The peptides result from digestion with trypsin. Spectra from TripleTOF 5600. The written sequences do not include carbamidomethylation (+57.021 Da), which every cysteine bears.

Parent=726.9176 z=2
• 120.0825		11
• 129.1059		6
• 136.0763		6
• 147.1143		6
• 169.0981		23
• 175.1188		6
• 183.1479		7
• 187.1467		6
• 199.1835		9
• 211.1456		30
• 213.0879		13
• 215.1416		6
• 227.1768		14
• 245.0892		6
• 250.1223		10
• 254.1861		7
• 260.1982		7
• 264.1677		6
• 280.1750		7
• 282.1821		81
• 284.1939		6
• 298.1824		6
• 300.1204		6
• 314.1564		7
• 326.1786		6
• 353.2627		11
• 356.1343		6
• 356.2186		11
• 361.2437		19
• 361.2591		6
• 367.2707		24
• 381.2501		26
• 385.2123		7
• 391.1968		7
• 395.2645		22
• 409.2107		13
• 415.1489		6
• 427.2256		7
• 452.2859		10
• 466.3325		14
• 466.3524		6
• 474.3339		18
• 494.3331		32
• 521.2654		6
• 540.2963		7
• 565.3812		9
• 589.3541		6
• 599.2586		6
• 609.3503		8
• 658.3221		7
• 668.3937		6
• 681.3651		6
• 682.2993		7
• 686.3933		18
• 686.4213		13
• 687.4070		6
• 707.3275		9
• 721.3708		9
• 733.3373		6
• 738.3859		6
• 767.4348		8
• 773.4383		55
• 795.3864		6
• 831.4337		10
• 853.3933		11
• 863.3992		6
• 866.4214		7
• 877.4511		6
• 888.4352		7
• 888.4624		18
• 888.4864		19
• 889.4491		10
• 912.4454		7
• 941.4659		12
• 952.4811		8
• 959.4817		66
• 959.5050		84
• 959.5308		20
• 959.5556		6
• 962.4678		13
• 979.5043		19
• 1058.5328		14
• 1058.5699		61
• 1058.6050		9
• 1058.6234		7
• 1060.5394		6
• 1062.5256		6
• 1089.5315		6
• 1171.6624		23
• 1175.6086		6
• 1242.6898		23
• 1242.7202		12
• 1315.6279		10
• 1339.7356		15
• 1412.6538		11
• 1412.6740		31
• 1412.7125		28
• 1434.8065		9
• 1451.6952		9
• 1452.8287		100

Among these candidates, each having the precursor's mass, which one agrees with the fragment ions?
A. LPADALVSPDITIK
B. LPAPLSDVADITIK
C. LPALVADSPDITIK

Selected: C, LPALVADSPDITIK. Compare the matched b and y ions: 14 for A, 11 for B and 20 for C.

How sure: secure
Identified fragments: precursor+ = 1452.8287, y_9+ = 959.5050, b_3+ = 282.1821, y_10+ = 1058.5699, y_7+ = 773.4383, b_5+ = 494.3331, b_2+ = 211.1456, internal PALV = 381.2501, a_4+ = 367.2707, y_11+ = 1171.6624, y_12+ = 1242.6898, b_4+ = 395.2645, y_3+ = 361.2437, b_10+ = 979.5043, y_4+ = 474.3339, y_8+ = 888.4624, y_13+ = 1339.7356, y_6+ = 686.4213, internal PALVA = 452.2859, b_6+ = 565.3812, b_8+ = 767.4348, y_2+ = 260.1982, a_3+ = 254.1861, a_2+ = 183.1479, b_12-H2O+ = 1175.6086, y_5+ = 589.3541, internal DSP = 300.1204, b_3-H2O+ = 264.1677, internal DSPD = 415.1489, y_1+ = 147.1143, y_6-H2O+ = 668.3937
Likely also present: LLEIAQVPPEHVDEFTSVR (3+), giving y_1+ = 175.1188, b_2+ = 227.1768, b_3+ = 356.2186, y_9+ = 1089.5315, y_11+ = 1315.6279, y_12+ = 1412.6740